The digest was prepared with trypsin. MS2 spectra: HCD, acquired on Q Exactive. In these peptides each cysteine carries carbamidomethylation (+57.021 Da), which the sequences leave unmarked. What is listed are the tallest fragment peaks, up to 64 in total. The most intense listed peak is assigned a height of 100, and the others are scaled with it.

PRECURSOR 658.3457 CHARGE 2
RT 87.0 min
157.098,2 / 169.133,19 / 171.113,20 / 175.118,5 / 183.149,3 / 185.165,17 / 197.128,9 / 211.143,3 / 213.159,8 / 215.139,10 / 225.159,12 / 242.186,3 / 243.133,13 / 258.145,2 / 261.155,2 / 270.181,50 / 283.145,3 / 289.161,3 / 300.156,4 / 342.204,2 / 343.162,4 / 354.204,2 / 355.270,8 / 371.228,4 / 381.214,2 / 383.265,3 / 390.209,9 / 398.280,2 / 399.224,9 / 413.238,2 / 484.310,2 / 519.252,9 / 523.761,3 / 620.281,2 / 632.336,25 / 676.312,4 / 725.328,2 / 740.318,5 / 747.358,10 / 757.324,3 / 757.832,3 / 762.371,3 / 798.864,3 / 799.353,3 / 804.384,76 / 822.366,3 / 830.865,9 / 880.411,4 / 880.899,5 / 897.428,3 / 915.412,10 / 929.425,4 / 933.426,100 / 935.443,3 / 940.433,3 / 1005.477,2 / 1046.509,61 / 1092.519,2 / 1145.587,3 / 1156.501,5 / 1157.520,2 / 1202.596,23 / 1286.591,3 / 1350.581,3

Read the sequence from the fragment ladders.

The precursor m/z of 658.3457 at charge 2+ translates to a neutral mass of 1314.677 Da.

y ladder as read from the C-terminus, with water plus a proton (19.018) as the base:
y1 175.118: +156.100 = R
y2 289.161: +114.043 = N
y3 390.209: +101.048 = T
y4 519.252: +129.043 = E
y5 632.336: +113.084 = L/I
y6 747.358: +115.022 = D
y7 804.384: +57.026 = G
y8 933.426: +129.042 = E
y9 1046.509: +113.083 = L/I
y10 1145.587: +99.078 = V
y11 1202.596: +57.009 = G
Remaining mass between the last y ion and MH+: 113.09 = L/I

Series: b; read from: N-terminus; start: a proton (1.007):
b2 171.113: +170.106 = a gap that may be A + V, or G + L/I (this step gives no order)
b3 270.181: +99.068 = V
b4 383.265: +113.084 = L/I

It matches IGVIEGDLETNR, which is 1314.678 Da by calculation. These steps cannot tell L from I.

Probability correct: 99%
Matched peaks:
- y1 +R, 175.118
- y2 +N, 289.161
- y3 +T, 390.209
- y4 +E, 519.252
- y5 +L, 632.336
- y6 +D, 747.358
- y7 +G, 804.384
- y8 +E, 933.426
- y9 +I, 1046.509
- y9(2+), 523.761
- y10 +V, 1145.587
- y11 +G, 1202.596
- b2 +IG, 171.113
- b3 +V, 270.181
- b4 +I, 383.265
- y8-H2O, 915.412
- a3, 242.186
- a4, 355.270
- internal-GV, 157.098
- internal-VI-CO, 185.165
- internal-VI, 213.159
- internal-IE-CO, 215.139
- internal-IE, 243.133
- internal-IEG, 300.156
- internal-VIE, 342.204
- internal-GVIE, 399.224